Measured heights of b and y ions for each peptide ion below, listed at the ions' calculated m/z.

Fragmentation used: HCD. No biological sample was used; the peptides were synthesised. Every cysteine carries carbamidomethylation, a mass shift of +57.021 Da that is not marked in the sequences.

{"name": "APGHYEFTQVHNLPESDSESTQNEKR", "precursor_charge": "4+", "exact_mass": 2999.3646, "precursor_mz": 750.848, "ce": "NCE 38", "productMz": [169.097, 175.119, 226.119, 303.214, 363.178, 388.206, 432.257, 461.214, 526.241, 539.760, 546.299, 634.296, 655.283, 674.358, 691.318, 705.311, 747.860, 753.837, 775.406, 802.352, 810.379, 860.908, 862.438, 903.400, 991.480, 1031.458, 1078.512, 1130.526, 1193.539, 1280.571, 1381.628, 1409.614, 1506.667, 1619.751], "rel": [19, 100, 6, 68, 29, 6, 16, 6, 19, 10, 58, 26, 16, 55, 61, 3, 32, 16, 55, 13, 6, 6, 87, 6, 26, 19, 32, 29, 13, 16, 6, 6, 16, 6], "annotation": ["b2", "y1", "b3", "y2", "b4", "y6++", "y3", "b12+++", "b5", "y9++", "y4", "b11++", "b6", "y5", "b12++", "y12++", "b13++", "y13++", "y6", "b7", "y14++", "b15++", "y7", "b8", "y8", "b9", "y9", "b10", "y10", "y11", "b12", "y12", "y13", "y14"]}

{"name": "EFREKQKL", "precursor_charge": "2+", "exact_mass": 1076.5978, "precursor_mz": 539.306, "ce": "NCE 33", "productMz": [260.197, 409.711, 473.759, 474.785, 690.357, 818.416], "rel": [69, 18, 96, 39, 79, 100], "annotation": ["y2", "b6++", "b7++", "y7++", "b5", "b6"]}

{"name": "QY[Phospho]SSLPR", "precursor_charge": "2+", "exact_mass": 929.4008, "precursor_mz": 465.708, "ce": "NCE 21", "productMz": [175.119, 272.172, 372.096, 385.256, 459.128, 472.288, 546.160, 559.320, 659.244, 802.349], "rel": [5, 100, 57, 18, 1, 12, 1, 30, 2, 8], "annotation": ["y1", "y2", "b2", "y3", "b3", "y4", "b4", "y5", "b5", "y6"]}

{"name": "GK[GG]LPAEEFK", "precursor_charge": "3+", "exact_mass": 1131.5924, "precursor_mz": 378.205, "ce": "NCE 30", "productMz": [147.113, 294.181, 300.167, 360.682, 413.251, 423.224, 510.303, 552.266, 581.341, 623.304, 720.356, 833.440], "rel": [43, 66, 63, 78, 37, 19, 3, 41, 3, 84, 100, 5], "annotation": ["y1", "y2", "b2", "y6++", "b3", "y3", "b4", "y4", "b5", "y5", "y6", "y7"]}

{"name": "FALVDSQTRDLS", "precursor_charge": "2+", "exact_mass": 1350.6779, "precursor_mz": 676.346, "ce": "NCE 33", "productMz": [219.113, 332.197, 431.265, 490.262, 567.283, 591.310, 719.368, 806.400, 921.427, 1020.496, 1133.559, 1204.617], "rel": [100, 46, 3, 4, 1, 8, 5, 29, 59, 35, 19, 5], "annotation": ["b2", "b3", "b4", "y4", "b10++", "y5", "y6", "y7", "y8", "y9", "b10", "y11"]}

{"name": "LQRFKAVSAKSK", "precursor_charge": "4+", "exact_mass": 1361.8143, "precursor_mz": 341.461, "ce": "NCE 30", "productMz": [147.113, 181.624, 199.629, 217.142, 234.145, 242.150, 260.658, 310.192, 322.531, 337.211, 345.711, 362.240, 372.729, 374.565, 377.233, 398.251, 406.244, 409.758, 417.251, 422.264, 433.277, 465.780, 501.298, 520.309, 545.319, 565.346, 619.377, 673.414, 690.414, 744.452, 843.520], "rel": [24, 1, 2, 5, 64, 6, 9, 10, 1, 10, 6, 27, 21, 9, 1, 12, 6, 3, 37, 7, 25, 5, 4, 100, 5, 2, 21, 9, 12, 6, 2], "annotation": ["y1", "y3++", "b3++", "y4++", "y2", "b2", "y5++", "y6++", "y9+++", "b5++", "y7++", "y3", "b6++", "y10+++", "b10+++", "b3", "b11+++", "y8++", "y11+++", "b7++", "y4", "b8++", "b9++", "y5", "b4", "b10++", "y6", "b5", "y7", "b6", "b7"]}

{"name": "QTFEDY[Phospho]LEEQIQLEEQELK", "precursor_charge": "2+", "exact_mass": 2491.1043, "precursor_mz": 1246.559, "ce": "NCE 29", "productMz": [147.113, 230.114, 260.197, 389.239, 506.225, 517.298, 621.251, 646.341, 775.383, 864.281, 888.467, 977.365, 1016.526, 1129.610, 1257.668, 1386.711, 1515.754, 1628.838, 1871.867], "rel": [6, 17, 16, 8, 5, 20, 7, 41, 65, 7, 65, 10, 100, 59, 50, 47, 45, 23, 6], "annotation": ["y1", "b2", "y2", "y3", "b4", "y4", "b5", "y5", "y6", "b6", "y7", "b7", "y8", "y9", "y10", "y11", "y12", "y13", "y14"]}

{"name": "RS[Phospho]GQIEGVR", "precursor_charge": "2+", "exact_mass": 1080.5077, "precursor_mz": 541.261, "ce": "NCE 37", "productMz": [175.119, 274.187, 311.639, 324.107, 331.209, 460.251, 509.187, 573.336, 622.271, 701.394, 751.313, 758.416, 808.335, 907.403], "rel": [100, 2, 1, 19, 53, 18, 11, 18, 9, 8, 6, 46, 10, 5], "annotation": ["y1", "y2", "b5++", "b2", "y3", "y4", "b4", "y5", "b5", "y6", "b6", "y7", "b7", "b8"]}

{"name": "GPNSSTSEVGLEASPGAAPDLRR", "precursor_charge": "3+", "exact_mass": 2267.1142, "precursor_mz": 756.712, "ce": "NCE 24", "productMz": [155.081, 222.656, 269.124, 328.696, 356.156, 364.214, 443.188, 476.770, 520.286, 555.804, 620.326, 676.868, 705.378, 754.913, 819.434, 859.379, 862.950, 913.474, 956.990, 1000.506, 1057.527], "rel": [18, 9, 9, 5, 23, 5, 14, 9, 9, 9, 9, 5, 59, 45, 32, 9, 73, 100, 91, 73, 68], "annotation": ["b2", "y3++", "b3", "y5++", "b4", "y6++", "b5", "y9++", "y10++", "y11++", "y12++", "y13++", "y14++", "y15++", "y16++", "b9", "y17++", "y18++", "y19++", "y20++", "y21++"]}

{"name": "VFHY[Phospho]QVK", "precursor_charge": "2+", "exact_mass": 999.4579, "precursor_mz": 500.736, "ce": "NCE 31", "productMz": [147.113, 246.181, 247.144, 374.240, 377.668, 384.203, 451.202, 617.269, 627.233, 754.328, 755.291, 854.360, 901.397], "rel": [17, 5, 4, 3, 100, 10, 66, 36, 5, 47, 20, 6, 11], "annotation": ["y1", "y2", "b2", "y3", "y5++", "b3", "y6++", "y4", "b4", "y5", "b5", "b6", "y6"]}